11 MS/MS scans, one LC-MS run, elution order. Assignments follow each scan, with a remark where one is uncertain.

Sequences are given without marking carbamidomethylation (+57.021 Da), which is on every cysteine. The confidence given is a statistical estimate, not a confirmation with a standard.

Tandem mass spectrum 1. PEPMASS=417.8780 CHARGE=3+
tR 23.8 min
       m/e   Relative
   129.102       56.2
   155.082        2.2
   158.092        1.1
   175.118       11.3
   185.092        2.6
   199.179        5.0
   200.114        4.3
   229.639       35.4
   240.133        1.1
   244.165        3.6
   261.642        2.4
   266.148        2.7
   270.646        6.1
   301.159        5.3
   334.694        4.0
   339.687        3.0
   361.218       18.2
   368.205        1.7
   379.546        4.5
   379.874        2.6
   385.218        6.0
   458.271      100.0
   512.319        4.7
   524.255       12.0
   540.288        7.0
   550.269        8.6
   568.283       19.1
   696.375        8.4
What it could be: no confident match

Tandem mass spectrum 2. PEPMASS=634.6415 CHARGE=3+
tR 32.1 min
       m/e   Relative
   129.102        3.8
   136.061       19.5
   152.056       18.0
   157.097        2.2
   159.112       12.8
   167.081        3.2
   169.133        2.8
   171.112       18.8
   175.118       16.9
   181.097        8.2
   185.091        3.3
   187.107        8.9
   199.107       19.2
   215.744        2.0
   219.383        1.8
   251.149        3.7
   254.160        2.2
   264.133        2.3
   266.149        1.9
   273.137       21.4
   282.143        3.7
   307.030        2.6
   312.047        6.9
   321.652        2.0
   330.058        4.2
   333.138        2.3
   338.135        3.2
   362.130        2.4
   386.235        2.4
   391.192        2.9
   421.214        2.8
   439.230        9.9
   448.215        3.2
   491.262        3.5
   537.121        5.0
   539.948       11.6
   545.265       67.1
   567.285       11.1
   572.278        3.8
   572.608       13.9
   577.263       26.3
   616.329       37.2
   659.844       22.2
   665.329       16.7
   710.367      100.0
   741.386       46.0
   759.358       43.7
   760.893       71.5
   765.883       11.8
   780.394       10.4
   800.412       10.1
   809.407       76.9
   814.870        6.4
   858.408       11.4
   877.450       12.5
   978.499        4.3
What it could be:
1) VSPTTSPRPAS[+79.9663]PVPGSER (firm)
Modified residues: phosphorylation on S11
Peak identities: 157.097 = int(SP-CO); 159.112 = a2; 167.081 = int(SP-H2O); 171.112 = int(PT-CO); 175.118 = y1; 181.097 = int(PT-H2O); 185.091 = int(SP); 187.107 = b2; 199.107 = int(PT); 254.160 = int(PR); 264.133 = y5-H2O^2; 266.149 = b3-H2O; 273.137 = y5^2; 391.192 = y3; 448.215 = y4; 545.265 = y5; 572.608 = y16^3; 616.329 = y12-H3PO4^2; 659.844 = y13-H3PO4^2; 710.367 = y14-H3PO4^2; 741.386 = y7; 759.358 = y14^2; 760.893 = y15-H3PO4^2; 809.407 = b8-NH3; 858.408 = y16^2; 978.499 = y10-H3PO4

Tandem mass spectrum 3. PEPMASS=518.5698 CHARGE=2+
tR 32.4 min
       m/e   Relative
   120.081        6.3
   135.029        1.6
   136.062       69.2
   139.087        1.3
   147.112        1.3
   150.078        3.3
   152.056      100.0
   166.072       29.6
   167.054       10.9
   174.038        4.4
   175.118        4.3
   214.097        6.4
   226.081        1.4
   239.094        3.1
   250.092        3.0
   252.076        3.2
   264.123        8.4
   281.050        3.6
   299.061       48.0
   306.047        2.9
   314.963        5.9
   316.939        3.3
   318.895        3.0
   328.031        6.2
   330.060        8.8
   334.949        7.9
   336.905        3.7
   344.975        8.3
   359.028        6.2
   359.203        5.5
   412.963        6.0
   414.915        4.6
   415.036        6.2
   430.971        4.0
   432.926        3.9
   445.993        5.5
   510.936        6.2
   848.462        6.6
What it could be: no peptide assigned

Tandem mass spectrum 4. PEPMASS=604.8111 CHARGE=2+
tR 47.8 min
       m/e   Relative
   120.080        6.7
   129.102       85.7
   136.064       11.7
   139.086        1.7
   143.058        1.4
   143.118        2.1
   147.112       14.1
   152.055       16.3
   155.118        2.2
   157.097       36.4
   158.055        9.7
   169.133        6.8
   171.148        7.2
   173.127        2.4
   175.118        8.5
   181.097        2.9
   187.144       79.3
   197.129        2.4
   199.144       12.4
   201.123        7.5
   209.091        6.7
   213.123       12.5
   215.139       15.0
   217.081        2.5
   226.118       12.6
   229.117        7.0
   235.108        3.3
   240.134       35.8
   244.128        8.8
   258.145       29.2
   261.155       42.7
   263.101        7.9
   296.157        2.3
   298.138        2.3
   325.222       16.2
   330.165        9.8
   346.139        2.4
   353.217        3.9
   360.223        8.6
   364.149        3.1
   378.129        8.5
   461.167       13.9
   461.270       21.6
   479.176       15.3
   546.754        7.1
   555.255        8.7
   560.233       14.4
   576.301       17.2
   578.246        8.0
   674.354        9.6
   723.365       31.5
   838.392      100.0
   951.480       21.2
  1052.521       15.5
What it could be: none found

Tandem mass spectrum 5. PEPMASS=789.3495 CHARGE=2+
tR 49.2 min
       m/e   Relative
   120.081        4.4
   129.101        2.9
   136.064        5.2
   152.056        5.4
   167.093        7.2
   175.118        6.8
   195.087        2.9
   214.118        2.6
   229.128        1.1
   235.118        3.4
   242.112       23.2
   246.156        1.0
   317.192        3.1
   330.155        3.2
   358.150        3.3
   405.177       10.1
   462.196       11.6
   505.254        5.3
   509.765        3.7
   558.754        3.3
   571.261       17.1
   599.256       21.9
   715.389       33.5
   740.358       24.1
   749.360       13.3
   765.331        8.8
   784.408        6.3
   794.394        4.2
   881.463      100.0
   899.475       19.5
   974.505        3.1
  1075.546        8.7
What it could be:
1) [+42.0106]-AQYGHPS[+79.9663]PLGMAAR (firm)
Modified residues: acetylation on the N-terminus and phosphorylation on S7
Peak identities: 167.093 = int(GH-CO); 175.118 = y1; 195.087 = int(GH); 214.118 = a2; 229.128 = y2-NH3; 235.118 = int(HP); 242.112 = b2; 246.156 = y2; 317.192 = y3; 358.150 = int(YGH); 405.177 = b3; 462.196 = b4; 505.254 = y5; 509.765 = y10-H3PO4^2; 558.754 = y10^2; 571.261 = a5; 599.256 = b5; 715.389 = y7; 740.358 = precursor-H3PO4^2; 765.331 = b7-H3PO4; 784.408 = y8-H3PO4; 881.463 = y9-H3PO4; 1075.546 = y11-H3PO4

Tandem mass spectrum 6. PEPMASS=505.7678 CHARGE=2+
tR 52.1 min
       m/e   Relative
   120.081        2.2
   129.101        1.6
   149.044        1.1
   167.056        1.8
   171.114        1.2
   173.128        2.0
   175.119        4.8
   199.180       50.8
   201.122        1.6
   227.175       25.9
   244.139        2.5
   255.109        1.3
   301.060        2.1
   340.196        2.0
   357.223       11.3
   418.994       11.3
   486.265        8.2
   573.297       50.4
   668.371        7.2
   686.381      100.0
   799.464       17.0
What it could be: no peptide assigned

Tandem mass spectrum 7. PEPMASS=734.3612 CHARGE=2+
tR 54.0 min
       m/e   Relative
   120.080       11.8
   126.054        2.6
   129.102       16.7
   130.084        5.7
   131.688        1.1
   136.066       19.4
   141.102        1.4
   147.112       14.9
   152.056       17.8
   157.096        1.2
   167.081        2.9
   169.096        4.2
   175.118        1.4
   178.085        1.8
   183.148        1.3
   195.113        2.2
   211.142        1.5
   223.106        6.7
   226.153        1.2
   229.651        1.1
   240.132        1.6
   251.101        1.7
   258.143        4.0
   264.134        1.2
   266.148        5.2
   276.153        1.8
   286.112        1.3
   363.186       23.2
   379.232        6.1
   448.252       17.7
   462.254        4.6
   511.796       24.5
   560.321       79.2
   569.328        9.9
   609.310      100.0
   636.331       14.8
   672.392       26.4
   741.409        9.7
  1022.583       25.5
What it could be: unknown

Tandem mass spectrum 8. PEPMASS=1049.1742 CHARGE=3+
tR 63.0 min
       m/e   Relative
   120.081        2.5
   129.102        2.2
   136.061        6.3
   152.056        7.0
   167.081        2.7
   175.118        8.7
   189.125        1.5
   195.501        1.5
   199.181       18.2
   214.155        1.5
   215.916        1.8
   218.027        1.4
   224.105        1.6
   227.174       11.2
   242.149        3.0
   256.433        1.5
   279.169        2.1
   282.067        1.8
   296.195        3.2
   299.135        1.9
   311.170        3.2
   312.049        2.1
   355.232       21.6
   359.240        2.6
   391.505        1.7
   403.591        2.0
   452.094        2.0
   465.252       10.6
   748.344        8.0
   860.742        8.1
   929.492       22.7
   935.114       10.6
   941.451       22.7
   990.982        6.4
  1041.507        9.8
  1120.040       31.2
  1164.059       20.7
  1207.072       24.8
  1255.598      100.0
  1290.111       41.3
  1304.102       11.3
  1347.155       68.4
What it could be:
1) LLQIS[+79.9663]PSSGTTVTSVVGFSCDGMRPEAIR (fair)
2) LLQISPS[+79.9663]SGTTVTSVVGFSCDGMRPEAIR (speculative)
Same sequence; the site is what is uncertain.
Peak identities (first sequence): 120.081 = Imm-F; 175.118 = y1; 199.181 = a2; 214.155 = int(LQ-CO); 227.174 = b2; 242.149 = int(LQ); 355.232 = b3; 359.240 = y3; 465.252 = y8^2; 748.344 = y13^2; 929.492 = y8; 941.451 = y17^2; 990.982 = y18^2; 1041.507 = y19^2; 1164.059 = y22^2; 1347.155 = y26-H3PO4^2

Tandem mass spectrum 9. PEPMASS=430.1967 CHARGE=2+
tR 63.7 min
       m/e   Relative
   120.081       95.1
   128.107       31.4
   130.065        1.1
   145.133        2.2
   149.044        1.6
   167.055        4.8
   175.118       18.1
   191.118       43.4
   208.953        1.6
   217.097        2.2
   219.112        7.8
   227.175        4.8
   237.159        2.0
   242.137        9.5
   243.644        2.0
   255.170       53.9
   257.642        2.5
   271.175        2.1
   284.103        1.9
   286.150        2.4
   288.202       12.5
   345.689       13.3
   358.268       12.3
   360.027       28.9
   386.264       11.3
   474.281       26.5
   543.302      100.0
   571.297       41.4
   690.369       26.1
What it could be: unassigned

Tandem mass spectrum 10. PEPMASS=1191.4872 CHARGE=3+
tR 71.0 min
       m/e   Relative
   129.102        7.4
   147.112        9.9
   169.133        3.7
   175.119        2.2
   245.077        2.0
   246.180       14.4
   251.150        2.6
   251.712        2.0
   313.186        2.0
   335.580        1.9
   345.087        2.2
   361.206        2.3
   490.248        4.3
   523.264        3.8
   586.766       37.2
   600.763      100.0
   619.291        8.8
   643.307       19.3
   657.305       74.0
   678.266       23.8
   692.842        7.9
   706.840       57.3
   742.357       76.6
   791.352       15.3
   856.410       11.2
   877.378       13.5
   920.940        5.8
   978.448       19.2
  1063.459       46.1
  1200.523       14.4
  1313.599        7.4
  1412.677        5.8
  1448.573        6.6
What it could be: no confident match

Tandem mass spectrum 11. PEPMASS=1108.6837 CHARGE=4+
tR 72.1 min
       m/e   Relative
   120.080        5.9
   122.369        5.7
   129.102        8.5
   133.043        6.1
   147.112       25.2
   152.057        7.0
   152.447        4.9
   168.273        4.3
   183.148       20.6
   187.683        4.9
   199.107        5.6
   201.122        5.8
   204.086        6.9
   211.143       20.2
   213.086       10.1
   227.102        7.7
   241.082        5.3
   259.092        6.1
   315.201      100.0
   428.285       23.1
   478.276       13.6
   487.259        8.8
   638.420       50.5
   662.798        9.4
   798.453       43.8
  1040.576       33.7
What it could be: unidentified

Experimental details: The sample analysed here came from Homo sapiens. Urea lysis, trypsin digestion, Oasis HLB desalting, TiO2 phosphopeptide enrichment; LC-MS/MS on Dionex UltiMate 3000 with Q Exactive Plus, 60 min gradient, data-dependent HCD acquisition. Recorded for this sample: material: cancer cell line. Protease for the digest: trypsin. Spectrometer: Q Exactive Plus.